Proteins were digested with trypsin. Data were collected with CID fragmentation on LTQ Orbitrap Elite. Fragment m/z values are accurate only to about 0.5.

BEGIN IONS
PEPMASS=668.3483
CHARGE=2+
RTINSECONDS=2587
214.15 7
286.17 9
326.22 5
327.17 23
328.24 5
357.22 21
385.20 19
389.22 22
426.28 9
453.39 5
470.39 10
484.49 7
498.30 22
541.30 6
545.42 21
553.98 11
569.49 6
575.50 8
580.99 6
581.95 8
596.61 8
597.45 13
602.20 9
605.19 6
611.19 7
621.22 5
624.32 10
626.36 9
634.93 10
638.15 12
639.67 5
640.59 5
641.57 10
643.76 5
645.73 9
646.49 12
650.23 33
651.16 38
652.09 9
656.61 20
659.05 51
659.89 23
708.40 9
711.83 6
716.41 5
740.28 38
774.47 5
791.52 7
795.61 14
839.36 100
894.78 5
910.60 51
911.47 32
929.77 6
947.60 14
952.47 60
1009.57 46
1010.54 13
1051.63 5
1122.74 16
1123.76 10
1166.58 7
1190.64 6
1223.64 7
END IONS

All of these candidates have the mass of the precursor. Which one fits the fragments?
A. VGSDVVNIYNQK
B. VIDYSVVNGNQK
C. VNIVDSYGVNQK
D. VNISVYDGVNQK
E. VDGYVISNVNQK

Candidate C.

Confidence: 99%
Annotated peaks: 910.60 -> y8, 659.05 -> precursor-H2O++, 1009.57 -> y9, 911.47 -> y8 M+1, 327.17 -> b3, 389.22 -> y3, 545.42 -> y5, 1122.74 -> y10, 947.60 -> b9, 795.61 -> y7, 1010.54 -> y9 M+1, 470.39 -> y4-H2O, 1123.76 -> y10 M+1, 426.28 -> b4, 708.40 -> y6, 214.15 -> b2, 791.52 -> b7, 929.77 -> b9-H2O, 541.30 -> b5, 774.47 -> b7-NH3